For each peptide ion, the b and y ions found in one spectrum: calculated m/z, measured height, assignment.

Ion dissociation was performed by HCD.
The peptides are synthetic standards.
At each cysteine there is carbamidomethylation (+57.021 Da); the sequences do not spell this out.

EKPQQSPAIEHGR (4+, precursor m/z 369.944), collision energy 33
175.1190 36 y1
185.1033 9 y3++
232.1404 27 y2
249.6246 5 y4++
258.1448 2 b2
260.4768 21 y7+++
306.1666 13 y5++
341.6852 25 y6++
369.1993 100 y3
390.2116 48 y7++
433.7220 5 b8++
433.7276 5 y8++
498.2419 79 y4
611.3148 66 b5
611.3260 66 y5
682.3631 72 y6
779.4158 7 y7
866.4366 2 b8
866.4479 2 y8

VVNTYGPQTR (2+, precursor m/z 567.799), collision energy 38
175.1190 29 y1
199.1441 35 b2
276.1666 5 y2
313.1870 10 b3
414.2347 3 b4
501.2780 31 y4
558.2994 100 y5
721.3628 66 y6
822.4105 38 y7
936.4534 88 y8
1035.5217 6 y9

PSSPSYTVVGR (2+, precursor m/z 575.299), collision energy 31
175.1190 2 y1
185.0921 25 b2
232.1404 5 y2
272.1241 19 b3
331.2088 5 y3
369.1768 1 b4
430.2773 6 y4
439.7402 29 y8++
483.2562 11 y9++
531.3250 15 y5
694.3882 15 y6
720.3199 1 b7
781.4203 20 y7
878.4730 100 y8
965.5051 40 y9
1052.5371 45 y10

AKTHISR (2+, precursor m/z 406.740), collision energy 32
175.1190 29 y1
200.1394 22 b2
256.6506 23 y4++
262.1510 14 y2
301.1870 4 b3
307.1745 23 y5++
371.2219 15 y6++
375.2350 32 y3
438.2459 2 b4
512.2939 50 y4
613.3416 100 y5
741.4366 2 y6